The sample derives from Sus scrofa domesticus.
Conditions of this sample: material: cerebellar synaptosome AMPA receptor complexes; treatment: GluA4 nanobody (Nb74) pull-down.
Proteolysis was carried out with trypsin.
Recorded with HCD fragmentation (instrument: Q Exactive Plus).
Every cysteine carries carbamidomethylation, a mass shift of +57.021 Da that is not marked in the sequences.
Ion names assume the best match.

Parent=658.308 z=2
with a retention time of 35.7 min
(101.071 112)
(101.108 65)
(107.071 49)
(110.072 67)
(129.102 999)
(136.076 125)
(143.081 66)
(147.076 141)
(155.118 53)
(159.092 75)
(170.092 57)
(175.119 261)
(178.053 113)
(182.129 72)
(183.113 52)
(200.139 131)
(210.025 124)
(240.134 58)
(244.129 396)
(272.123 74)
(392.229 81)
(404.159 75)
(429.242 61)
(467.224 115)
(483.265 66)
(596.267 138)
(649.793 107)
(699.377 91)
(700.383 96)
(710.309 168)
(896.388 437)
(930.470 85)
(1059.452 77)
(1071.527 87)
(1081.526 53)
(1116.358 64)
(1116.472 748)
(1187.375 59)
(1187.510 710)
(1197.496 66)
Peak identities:
a1: 101.108
immonium Y: 136.076
immonium W: 159.092
y1: 175.119
b2-H2O: 182.129
b2-NH3: 183.113
b2: 200.139
b3-NH3: 240.134
y3: 467.224
y4: 596.267
p-NH3²⁺: 649.793
y5: 710.309
y6: 896.388
y7: 1059.452
y8: 1116.472
y9: 1187.510
Assignment: KAGYWNEYER (0.99)
Mods: none
Matched intensity: 52%
Backbone bonds with an ion: 8 of 9
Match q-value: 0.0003
Order not shown by the fragments: Y8-E9